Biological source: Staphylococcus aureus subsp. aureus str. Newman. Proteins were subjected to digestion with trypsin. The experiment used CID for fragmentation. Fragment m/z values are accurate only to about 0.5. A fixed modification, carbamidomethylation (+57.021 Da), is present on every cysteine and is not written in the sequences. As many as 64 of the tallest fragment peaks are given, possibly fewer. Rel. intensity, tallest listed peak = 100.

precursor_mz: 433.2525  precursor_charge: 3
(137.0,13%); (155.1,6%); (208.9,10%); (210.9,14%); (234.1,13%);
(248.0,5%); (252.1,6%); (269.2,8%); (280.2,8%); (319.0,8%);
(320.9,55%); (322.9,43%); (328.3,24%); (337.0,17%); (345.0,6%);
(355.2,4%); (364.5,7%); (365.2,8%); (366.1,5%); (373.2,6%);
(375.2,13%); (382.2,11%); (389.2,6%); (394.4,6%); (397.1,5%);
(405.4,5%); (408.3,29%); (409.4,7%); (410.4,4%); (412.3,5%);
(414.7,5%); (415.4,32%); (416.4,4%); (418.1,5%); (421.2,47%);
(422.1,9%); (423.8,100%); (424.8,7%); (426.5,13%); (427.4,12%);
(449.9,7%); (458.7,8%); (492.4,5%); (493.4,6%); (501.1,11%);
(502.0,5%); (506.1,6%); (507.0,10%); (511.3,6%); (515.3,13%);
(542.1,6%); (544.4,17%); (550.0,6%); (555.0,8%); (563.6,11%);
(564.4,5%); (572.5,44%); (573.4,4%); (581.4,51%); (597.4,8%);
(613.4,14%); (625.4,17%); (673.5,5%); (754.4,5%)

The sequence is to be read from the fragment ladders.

At charge 3+, a precursor m/z of 433.2525 gives a neutral mass of 1296.736 Da.

Starting from water plus a proton (19.018), the y series reads from the C-terminus:
y ion 155.1: +136.1 = an unassigned stretch
y ion 269.2: +114.1 = N
y ion 382.2: +113.0 = L/I
y ion 511.3: +129.1 = E
y ion 625.4: +114.1 = N
y ion 754.4: +129.0 = E
Gap between the last y ion and the whole peptide (MH+): 543.3 = an unassigned stretch

The b ladder begins at 1.007 (a proton) and is read from the N-terminus:
b ion 280.2: +279.2 = an unassigned stretch
b ion 408.3: +128.1 = K/Q
b ion 544.4: +136.1 = an unassigned stretch
b ion 673.5: +129.1 = E

Reading, N- to C-terminus: {279.2}(K/Q){136.1}ENELN{136.1} (unresolved stretches are given as masses). Any L could be I.

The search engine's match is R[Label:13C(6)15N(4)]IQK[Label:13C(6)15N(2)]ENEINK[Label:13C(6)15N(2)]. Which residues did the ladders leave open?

Gap 279.2 -> R[Label:13C(6)15N(4)]I (279.193)
Gap 136.1 -> K[Label:13C(6)15N(2)] (136.109)
Gap 136.1 -> K[Label:13C(6)15N(2)] (136.109)
Peptide mass: 1296.736 Da (calculated).

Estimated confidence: 99%
What each peak is:
155.1 y1
269.2 y2
280.2 b2
328.3 b5-H2O(2+)
382.2 y3
394.4 b6(2+)
408.3 b3
409.4 b3 isotope
458.7 b7(2+)
511.3 y4
515.3 b8(2+)
544.4 b4
572.5 b9(2+)
625.4 y5
673.5 b5
754.4 y6